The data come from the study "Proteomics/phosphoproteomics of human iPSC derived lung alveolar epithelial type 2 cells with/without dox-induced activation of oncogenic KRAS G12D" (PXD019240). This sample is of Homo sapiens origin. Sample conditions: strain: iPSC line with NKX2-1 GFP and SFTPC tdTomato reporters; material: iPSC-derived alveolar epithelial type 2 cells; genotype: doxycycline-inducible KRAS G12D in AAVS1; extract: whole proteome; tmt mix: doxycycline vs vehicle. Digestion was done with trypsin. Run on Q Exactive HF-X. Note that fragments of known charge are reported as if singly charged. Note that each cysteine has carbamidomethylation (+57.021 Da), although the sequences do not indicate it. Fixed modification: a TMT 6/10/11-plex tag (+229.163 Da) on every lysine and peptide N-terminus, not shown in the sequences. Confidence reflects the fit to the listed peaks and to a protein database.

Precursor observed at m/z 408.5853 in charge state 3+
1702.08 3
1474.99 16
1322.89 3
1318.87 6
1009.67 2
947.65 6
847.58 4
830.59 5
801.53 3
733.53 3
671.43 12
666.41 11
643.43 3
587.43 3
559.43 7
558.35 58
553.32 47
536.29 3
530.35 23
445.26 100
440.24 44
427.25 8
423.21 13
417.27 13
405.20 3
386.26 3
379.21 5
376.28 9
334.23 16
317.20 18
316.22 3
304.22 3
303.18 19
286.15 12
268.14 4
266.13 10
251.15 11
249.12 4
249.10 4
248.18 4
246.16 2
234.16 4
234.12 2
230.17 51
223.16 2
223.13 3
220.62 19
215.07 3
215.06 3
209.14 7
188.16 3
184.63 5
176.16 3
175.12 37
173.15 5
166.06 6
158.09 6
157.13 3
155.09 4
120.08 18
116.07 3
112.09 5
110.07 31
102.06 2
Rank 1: SQLIIHQR
Assignment confidence: 0.35
Other contenders: SQLLLHQR (confidence 0.30); SQLILHQR (confidence 0.30)
The I/L forms fit the peaks equally well.
Precursor neutral mass: 1222.734 Da
What each peak is under the best match: {"b2": 445.26, "b3": 558.35, "whole tag": 230.17, "y4": 553.32, "y3": 440.24, "y1": 175.12, "immonium H": 110.07, "a3": 530.35, "y3^2": 220.62, "y2": 303.18, "b1": 317.20, "y3-NH3": 423.21, "a2": 417.27, "y2-NH3": 286.15, "b4": 671.43, "int. IH": 251.15, "y5": 666.41, "int. HQ": 266.13, "b2-H2O": 427.25, "y1-NH3": 158.09, "immonium R-NH3": 112.09, "int. IHQ": 379.21, "y4-NH3": 536.29, "a4": 643.43, "int. IH-CO": 223.16}